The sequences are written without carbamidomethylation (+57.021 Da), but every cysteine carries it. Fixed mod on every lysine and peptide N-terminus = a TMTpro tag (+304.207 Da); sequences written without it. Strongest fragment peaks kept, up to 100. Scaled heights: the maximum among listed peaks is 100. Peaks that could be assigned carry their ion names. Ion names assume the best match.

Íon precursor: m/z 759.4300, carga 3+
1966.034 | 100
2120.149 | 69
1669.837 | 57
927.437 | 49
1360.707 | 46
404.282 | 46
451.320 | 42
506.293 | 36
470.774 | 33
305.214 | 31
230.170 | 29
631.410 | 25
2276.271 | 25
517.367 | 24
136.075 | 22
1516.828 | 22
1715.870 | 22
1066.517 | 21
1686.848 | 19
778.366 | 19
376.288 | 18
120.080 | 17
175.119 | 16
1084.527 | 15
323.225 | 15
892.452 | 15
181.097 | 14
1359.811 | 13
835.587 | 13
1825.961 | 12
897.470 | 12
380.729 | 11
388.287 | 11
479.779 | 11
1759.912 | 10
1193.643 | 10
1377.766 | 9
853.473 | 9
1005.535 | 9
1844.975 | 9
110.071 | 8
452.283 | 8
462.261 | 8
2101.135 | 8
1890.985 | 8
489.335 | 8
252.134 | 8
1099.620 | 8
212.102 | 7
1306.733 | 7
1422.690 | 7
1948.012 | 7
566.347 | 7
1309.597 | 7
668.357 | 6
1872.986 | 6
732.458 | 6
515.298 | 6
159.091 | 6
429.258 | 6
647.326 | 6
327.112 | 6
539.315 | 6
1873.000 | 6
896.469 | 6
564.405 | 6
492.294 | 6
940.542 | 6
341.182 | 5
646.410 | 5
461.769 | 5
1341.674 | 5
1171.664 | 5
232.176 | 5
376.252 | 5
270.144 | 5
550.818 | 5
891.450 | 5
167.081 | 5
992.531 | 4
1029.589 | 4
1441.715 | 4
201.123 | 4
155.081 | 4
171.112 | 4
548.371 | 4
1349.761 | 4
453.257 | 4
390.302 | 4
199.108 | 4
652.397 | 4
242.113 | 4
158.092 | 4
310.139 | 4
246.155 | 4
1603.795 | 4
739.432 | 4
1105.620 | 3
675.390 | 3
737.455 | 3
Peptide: no confident match
Observed mass: 2275.268 Da

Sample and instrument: Organism of origin: Mus musculus. Recorded for this sample: material: chondrocytes; extract: total protein (unenriched); fraction: 08. For digestion, trypsin was used. MS used: Orbitrap Fusion Lumos.